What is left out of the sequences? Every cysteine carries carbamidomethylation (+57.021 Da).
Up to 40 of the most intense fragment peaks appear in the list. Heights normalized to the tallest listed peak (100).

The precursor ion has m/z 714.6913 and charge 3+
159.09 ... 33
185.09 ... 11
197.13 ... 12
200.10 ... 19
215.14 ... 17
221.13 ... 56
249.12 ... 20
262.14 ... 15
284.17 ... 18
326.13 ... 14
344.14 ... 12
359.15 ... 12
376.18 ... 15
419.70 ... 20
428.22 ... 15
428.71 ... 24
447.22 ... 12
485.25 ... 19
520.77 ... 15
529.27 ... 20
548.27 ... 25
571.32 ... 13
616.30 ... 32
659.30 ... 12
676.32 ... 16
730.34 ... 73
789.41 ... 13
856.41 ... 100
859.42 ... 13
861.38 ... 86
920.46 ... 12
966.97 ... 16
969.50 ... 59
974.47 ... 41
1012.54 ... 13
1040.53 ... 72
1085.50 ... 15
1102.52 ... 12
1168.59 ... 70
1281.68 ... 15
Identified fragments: {"284.17": "y2", "428.22": "y4", "529.27": "y5", "616.30": "y6", "730.34": "y7", "861.38": "y8", "974.47": "y9", "1102.52": "y10", "344.14": "b3", "856.41": "b7", "428.71": "b7^2", "969.50": "b8", "485.25": "b8^2", "1040.53": "b9", "520.77": "b9^2", "1168.59": "b10", "1281.68": "b11", "1085.50": "y10-NH3", "326.13": "b3-H2O", "419.70": "b7-H2O^2", "1012.54": "a9", "200.10": "internal AQ"}
First choice: (+42.01)-ATEVRQELAQLMNSTGSHK [99%]
Elemental formula: C88H148N28O32S
Calculated monoisotopic mass: 2141.0535 Da
Intensity explained: 70%
Cleavages seen: 11 of 18
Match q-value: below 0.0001
Likely co-fragmented peptide: TFTTQETITNAESARDWLLQTANDK [z=4] - b2 249.12, y2 262.14, y3 376.18, y4 447.22, y5 548.27, y6 676.32, y7 789.41

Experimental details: The origin of the sample is Sparus aurata. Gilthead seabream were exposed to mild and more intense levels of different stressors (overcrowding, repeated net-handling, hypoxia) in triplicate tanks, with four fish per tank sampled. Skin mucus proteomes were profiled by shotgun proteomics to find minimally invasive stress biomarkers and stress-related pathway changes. Protein cleavage by trypsin. The experiment used Q Exactive as its mass spectrometer.